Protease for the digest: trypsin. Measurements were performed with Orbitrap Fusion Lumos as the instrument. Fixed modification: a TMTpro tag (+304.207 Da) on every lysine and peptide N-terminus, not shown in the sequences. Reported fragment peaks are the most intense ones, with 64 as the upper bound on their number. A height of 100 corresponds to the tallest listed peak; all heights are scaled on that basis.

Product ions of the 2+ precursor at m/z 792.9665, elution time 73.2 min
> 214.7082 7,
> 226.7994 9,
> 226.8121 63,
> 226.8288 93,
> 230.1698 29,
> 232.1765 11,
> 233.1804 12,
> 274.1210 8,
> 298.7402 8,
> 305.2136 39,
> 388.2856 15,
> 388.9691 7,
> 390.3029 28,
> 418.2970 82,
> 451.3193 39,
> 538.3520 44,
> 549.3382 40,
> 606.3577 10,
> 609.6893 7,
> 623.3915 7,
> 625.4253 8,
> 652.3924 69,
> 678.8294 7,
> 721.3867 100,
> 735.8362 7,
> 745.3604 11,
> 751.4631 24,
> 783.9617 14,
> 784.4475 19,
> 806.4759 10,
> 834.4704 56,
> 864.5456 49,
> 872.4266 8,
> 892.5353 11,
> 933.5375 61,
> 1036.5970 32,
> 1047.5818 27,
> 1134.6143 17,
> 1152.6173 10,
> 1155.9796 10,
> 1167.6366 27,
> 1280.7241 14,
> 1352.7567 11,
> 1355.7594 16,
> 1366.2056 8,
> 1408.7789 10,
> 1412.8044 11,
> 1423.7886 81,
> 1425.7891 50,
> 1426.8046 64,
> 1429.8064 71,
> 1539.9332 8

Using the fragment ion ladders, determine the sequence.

The precursor has m/z 792.9665 and charge 2+, which gives a neutral mass of 1583.918 Da.

Reading the y ions from the C-terminus, with water plus a proton (19.018) as the start:
y1 451.3193: +432.3015 = K(+304.21)
y2 538.3520: +87.0327 = S
y3 652.3924: +114.0404 = N
y4 751.4631: +99.0707 = V
y5 864.5456: +113.0825 = L/I
y7 1036.5970: +172.0514 = a gap (could be D + G, in either order)
y8 1167.6366: +131.0396 = M
Difference between MH+ and the last y ion: 417.29 = L/I with the terminal +304.21

From the N-terminus, the b series, with one proton (1.007) as its origin:
b1 418.2970: +417.2897 = L/I with the terminal +304.21
b2 549.3382: +131.0412 = M
b3 606.3577: +57.0195 = G
b4 721.3867: +115.0290 = D
b5 834.4704: +113.0837 = L/I
b6 933.5375: +99.0671 = V
b7 1047.5818: +114.0443 = N
b8 1134.6143: +87.0325 = S
Between the last b ion and the whole peptide (MH+ - H2O): 432.30 = K(+304.21)

The peptide comes out as LMGDLVNSK, calculated mass 1583.920 Da. Note that the steps do not separate L from I.

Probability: 99%
Fragment assignments:
- tag ion, 305.2136
- a_1, 390.3029
- b_1, 418.2970
- y_1, 451.3193
- y_2, 538.3520
- b_2, 549.3382
- b_3, 606.3577
- y_3, 652.3924
- b_4, 721.3867
- y_4, 751.4631
- parent-H2O++, 783.9617
- parent-NH3++, 784.4475
- a_5, 806.4759
- b_5, 834.4704
- y_5, 864.5456
- b_6, 933.5375
- y_7, 1036.5970
- b_7, 1047.5818
- b_8, 1134.6143
- y_8, 1167.6366